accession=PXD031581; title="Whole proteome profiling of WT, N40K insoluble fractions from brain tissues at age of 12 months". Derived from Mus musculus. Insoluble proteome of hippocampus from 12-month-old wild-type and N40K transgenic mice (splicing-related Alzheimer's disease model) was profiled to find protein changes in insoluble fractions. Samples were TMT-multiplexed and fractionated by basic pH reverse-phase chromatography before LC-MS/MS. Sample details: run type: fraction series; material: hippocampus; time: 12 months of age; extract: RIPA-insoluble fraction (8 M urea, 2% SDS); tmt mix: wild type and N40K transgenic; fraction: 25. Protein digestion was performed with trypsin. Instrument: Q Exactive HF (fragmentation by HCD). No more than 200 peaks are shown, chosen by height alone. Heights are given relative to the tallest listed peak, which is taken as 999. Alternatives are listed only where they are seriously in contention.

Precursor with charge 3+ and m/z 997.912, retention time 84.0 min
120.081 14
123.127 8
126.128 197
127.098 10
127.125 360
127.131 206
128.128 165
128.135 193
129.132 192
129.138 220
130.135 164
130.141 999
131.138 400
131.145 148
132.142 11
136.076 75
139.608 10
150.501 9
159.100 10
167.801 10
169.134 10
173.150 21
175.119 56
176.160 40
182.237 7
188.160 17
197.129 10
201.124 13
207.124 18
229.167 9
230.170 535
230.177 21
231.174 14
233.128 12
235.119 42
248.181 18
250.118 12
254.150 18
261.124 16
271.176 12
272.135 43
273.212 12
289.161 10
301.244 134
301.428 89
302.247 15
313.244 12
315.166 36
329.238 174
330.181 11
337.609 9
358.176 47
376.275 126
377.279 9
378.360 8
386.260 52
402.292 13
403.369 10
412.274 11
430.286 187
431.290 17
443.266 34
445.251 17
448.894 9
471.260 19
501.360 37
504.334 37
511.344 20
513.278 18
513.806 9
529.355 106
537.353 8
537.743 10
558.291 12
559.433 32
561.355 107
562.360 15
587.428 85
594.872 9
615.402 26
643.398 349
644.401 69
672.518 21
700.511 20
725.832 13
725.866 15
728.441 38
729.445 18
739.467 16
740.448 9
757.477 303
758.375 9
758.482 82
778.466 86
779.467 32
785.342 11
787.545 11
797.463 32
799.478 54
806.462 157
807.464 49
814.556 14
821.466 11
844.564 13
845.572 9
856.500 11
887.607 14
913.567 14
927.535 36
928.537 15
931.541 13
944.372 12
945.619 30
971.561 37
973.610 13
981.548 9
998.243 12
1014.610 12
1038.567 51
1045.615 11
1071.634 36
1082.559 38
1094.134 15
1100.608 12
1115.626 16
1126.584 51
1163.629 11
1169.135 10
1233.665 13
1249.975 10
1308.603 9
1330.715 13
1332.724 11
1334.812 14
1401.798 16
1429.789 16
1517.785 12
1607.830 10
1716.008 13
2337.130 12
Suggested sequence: [TMT6plex]-VTVNYPPYISEAK[TMT6plex]GTGVPVGQK[TMT6plex], confident, 99%
Modified residues: a TMT 6/10/11-plex tag on the N-terminus, a TMT 6/10/11-plex tag on K13 and a TMT 6/10/11-plex tag on K22
Monoisotopic mass: 2990.7049 Da
Matched intensity: 79%
Bond coverage: 14 of 21
Stretches of unproven order: P6-Y8, S10-K13, G16-V17, P18-V19
Assigned peaks: 126.13 is reporter ion, 127.13 is reporter ion, 127.13 is reporter ion, 128.13 is reporter ion, 128.14 is reporter ion, 129.13 is reporter ion, 129.14 is reporter ion, 130.14 is reporter ion, 130.14 is reporter ion, 131.14 is reporter ion, 131.15 is reporter ion, 132.14 is reporter ion isotope, 136.08 is imm Y, 169.13 is internal-VP-CO, 197.13 is internal-VP, 201.12 is internal-TV, 230.17 is whole tag, 231.17 is whole tag isotope, 233.13 is internal-YP-CO, 254.15 is internal-GVP, 261.12 is internal-YP, 301.24 is a1, 302.25 is a1 isotope, 315.17 is internal-TVN, 329.24 is b1, 358.18 is internal-YPP, 376.28 is y1, 377.28 is y1 isotope, 402.29 is a2, 412.27 is b2-H2O, 430.29 is b2, 431.29 is b2 isotope, 471.26 is internal-PPYI, 501.36 is a3, 504.33 is y2, 511.34 is b3-H2O, 529.36 is b3, 558.29 is internal-PPYIS, 561.36 is y3, 562.36 is y3 isotope, 615.40 is a4, 643.40 is b4, 644.40 is b4 isotope, 740.45 is y5-NH3, 757.48 is y5, 758.48 is y5 isotope, 778.47 is a5, 779.47 is a5 isotope, 806.46 is b5, 807.46 is b5 isotope, 913.57 is y7, 1014.61 is y8, 1071.63 is y9, 1163.63 is b8, 1716.01 is y13